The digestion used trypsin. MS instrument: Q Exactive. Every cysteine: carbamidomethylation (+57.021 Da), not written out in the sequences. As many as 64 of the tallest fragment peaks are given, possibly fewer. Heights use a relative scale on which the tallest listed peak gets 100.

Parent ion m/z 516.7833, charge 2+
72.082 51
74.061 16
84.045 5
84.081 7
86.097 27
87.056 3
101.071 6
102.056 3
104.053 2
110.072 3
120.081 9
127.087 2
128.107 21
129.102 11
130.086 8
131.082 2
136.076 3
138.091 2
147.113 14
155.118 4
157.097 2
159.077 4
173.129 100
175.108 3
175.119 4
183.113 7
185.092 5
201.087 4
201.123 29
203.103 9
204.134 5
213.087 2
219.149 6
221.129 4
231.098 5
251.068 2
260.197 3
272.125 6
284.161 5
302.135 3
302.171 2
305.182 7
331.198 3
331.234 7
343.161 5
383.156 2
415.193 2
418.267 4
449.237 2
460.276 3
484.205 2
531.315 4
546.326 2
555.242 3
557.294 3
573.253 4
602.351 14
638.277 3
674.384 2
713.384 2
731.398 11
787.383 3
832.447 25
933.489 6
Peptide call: VTTEAAEAIK
Probability: 0.99
Modifications: none | Monoisotopic mass: 1031.5499 Da | Neutral mass: 1031.552 Da
Marked peaks: a2 at 173.129 | imm V at 72.082 | b2 at 201.123 | imm L/I at 86.097 | y8 at 832.447 | imm T at 74.061 | y6 at 602.351 | y1 at 147.113 | y7 at 731.398 | y1-H2O at 129.102 | internal-TT at 203.103 | y1-NH3 at 130.086 | imm K-NH3 at 84.081 | b2-H2O at 183.113 | y3 at 331.234 | y9 at 933.489 | internal-EAA at 272.125 | imm E-H2O at 84.045 | internal-AAEA at 343.161 | internal-TE at 231.098 | internal-TT-H2O at 185.092 | b3-H2O at 284.161 | y5 at 531.315 | internal-EA at 201.087 | internal-TEA at 302.135 | y4 at 460.276 | y2 at 260.197 | imm E at 102.056 | internal-TT-CO at 175.108 | internal-TE-H2O at 213.087 | y7-H2O at 713.384 | b3 at 302.171